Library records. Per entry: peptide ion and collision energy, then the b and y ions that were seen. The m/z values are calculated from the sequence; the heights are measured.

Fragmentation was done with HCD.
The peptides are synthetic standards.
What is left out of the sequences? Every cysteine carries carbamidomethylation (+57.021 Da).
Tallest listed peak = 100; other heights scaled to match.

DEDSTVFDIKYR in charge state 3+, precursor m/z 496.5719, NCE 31
moz=175.119; I=33; ann=y1
moz=245.077; I=59; ann=b2
moz=290.184; I=27; ann=y4(2+)
moz=338.182; I=23; ann=y2
moz=347.698; I=6; ann=y5(2+)
moz=360.104; I=15; ann=b3
moz=421.232; I=53; ann=y6(2+)
moz=466.277; I=29; ann=y3
moz=470.766; I=45; ann=y7(2+)
moz=521.290; I=38; ann=y8(2+)
moz=564.806; I=47; ann=y9(2+)
moz=579.361; I=33; ann=y4
moz=622.320; I=79; ann=y10(2+)
moz=694.388; I=55; ann=y5
moz=841.457; I=100; ann=y6
moz=940.525; I=24; ann=y7
moz=1041.573; I=6; ann=y8

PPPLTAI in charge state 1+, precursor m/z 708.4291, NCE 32
moz=195.113; I=13; ann=b2
moz=292.166; I=2; ann=b3
moz=304.187; I=4; ann=y3
moz=405.250; I=13; ann=b4
moz=506.297; I=6; ann=b5
moz=514.324; I=15; ann=y5
moz=577.334; I=6; ann=b6
moz=611.376; I=100; ann=y6

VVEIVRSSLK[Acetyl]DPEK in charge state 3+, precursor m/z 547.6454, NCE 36
moz=147.113; I=20; ann=y1
moz=199.144; I=23; ann=b2
moz=276.155; I=11; ann=y2
moz=328.187; I=4; ann=b3
moz=373.208; I=91; ann=y3
moz=488.235; I=9; ann=y4
moz=551.299; I=2; ann=y9(2+)
moz=600.833; I=8; ann=y10(2+)
moz=657.375; I=26; ann=y11(2+)
moz=658.341; I=5; ann=y5
moz=721.896; I=100; ann=y12(2+)
moz=771.425; I=35; ann=y6
moz=858.457; I=1; ann=y7
moz=945.489; I=5; ann=y8